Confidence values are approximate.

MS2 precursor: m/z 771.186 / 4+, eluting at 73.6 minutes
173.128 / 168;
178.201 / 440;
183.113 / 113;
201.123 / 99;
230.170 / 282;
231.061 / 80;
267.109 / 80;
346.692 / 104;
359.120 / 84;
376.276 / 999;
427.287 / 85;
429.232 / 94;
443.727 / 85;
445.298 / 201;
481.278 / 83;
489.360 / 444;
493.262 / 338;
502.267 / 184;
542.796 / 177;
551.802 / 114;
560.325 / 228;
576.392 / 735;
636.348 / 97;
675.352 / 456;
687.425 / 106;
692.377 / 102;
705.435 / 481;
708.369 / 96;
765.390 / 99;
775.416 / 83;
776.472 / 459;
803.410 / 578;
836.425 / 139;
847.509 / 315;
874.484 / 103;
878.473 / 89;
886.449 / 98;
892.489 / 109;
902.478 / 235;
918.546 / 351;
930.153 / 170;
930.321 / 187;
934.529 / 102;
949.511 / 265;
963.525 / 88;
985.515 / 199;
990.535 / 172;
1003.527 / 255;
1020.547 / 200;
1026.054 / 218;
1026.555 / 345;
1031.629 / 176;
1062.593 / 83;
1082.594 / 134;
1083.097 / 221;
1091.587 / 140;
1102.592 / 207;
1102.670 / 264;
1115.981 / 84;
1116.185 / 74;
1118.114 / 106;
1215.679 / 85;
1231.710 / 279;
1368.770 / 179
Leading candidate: SK[TMT6plex]DDQVTVIGAGVTLHEALAAAESLK[TMT6plex] - good
Share of listed intensity explained: 77%
Cleavages seen: 19 of 25
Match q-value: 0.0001
From protein: Transketolase (Tkt, P40142)
Species: Mus musculus
Order taken from the database: S1-K2, G10-L15
Peak assignments: y_1 (376.276) | y_2 (489.360) | y_3 (576.392) | y_4 (705.435) | y_5 (776.472) | y_6 (847.509) | y_7 (918.546) | y_8 (1031.629) | y_9 (1102.670) | y_10 (1231.710) | y_11 (1368.770) | b_2 (445.298) | b_3 (560.325) | b_4 (675.352) | b_5 (803.410) | b_6 (902.478) | b_7 (1003.527) | b_7 2+ (502.267) | b_8 (1102.592) | b_8 2+ (551.802) | b_9 (1215.679) | b_17 2+ (990.535) | b_18 2+ (1026.054) | b_19 2+ (1082.594) | b_20 2+ (1118.114) | y_4-H2O (687.425) | b_2-H2O (427.287) | b_7-H2O (985.515) | b_7-H2O 2+ (493.262) | b_8-H2O 2+ (542.796) | a_5 (775.416) | a_6 (874.484) | internal VT-CO (173.128) | internal VT-H2O (183.113) | internal VT (201.123) | internal DD (231.061) | internal HE (267.109) | internal DDQ (359.120) | whole tag (230.170) | b_18 2+ M+1 (1026.555) | b_19 2+ M+1 (1083.097)

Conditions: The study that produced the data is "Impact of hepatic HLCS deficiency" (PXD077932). Source species: Mus musculus. Sample details: run type: fraction series; material: liver; genotype: Hlcs floxed; time: 24 h fasted; tmt mix: eGFP-injected control and iCre-injected Hlcs liver knockout; fraction: 5. Peptides were produced with trypsin as the protease. Instrument = Orbitrap Fusion Lumos; fragmentation = HCD.